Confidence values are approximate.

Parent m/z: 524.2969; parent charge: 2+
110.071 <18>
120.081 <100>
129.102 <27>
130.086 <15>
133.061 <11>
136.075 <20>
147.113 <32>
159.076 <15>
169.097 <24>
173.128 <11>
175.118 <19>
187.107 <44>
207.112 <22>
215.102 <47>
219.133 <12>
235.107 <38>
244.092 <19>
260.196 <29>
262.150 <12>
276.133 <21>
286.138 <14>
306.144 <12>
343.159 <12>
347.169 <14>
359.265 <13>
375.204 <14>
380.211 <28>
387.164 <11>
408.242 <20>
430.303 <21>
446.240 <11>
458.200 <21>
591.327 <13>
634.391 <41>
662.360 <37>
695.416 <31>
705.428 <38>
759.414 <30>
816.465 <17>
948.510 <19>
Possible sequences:
#1 VDQAGFAVLK, almost certain
PTMs: none; Elemental formula: C48H78N12O14; Calculated monoisotopic mass: 1046.5760 Da; Precursor mass error: +3.1 ppm; Matched intensity: 55%; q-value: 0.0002; Order not shown by the fragments: G5-F6
Interpreted peaks: y1 at 147.11, y2 at 260.20, y3 at 359.27, y4 at 430.30, y6 at 634.39, y7 at 705.43, y9 at 948.51, b2 at 215.10, b3 at 343.16, y1-H2O at 129.10, y1-NH3 at 130.09, y8-NH3 at 816.47, a2 at 187.11, int DQ at 244.09, int AGF at 276.13, int AGFA at 347.17, int GFAV at 375.20, immonium F at 120.08

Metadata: Peptides were generated by digestion with trypsin. MS instrument: Q Exactive | fragmentation: HCD.